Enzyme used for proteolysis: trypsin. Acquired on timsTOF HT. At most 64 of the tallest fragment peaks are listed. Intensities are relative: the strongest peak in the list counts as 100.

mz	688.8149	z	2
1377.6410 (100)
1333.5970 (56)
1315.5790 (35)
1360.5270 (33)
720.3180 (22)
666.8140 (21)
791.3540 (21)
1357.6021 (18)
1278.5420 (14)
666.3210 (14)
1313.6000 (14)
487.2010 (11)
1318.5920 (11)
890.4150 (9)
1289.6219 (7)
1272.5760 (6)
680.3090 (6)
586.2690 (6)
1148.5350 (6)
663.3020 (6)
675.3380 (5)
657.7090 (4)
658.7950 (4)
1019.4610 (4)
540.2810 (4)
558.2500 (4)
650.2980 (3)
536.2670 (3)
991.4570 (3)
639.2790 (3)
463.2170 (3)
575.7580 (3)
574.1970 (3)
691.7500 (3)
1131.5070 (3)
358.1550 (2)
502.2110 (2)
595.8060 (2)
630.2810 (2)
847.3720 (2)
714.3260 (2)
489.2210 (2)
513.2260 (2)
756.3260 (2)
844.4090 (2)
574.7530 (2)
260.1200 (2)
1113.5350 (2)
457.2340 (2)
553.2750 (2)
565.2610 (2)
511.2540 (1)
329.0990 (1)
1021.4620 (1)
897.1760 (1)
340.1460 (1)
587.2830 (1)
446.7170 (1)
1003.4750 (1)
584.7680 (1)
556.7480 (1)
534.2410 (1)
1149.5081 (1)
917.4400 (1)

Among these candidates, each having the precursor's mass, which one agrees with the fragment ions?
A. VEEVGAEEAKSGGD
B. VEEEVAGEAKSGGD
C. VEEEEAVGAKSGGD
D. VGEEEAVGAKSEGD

B, which is VEEEVAGEAKSGGD. In terms of matched b and y ions, the counts are 9 for A, 13 for B, 8 for C and 3 for D.

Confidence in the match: almost certain
Assignments: 340.1460 -> b3-H2O | 358.1550 -> b3 | 463.2170 -> y5 | 487.2010 -> b4 | 556.7480 -> b11-NH3++ | 565.2610 -> b11++ | 574.7530 -> y12++ | 584.7680 -> b12-H2O++ | 586.2690 -> b5 | 630.2810 -> y13-H2O++ | 639.2790 -> y13++ | 663.3020 -> y7 | 680.3090 -> prec-NH3++ | 714.3260 -> b7 | 720.3180 -> y8 | 791.3540 -> y9 | 890.4150 -> y10 | 1019.4610 -> y11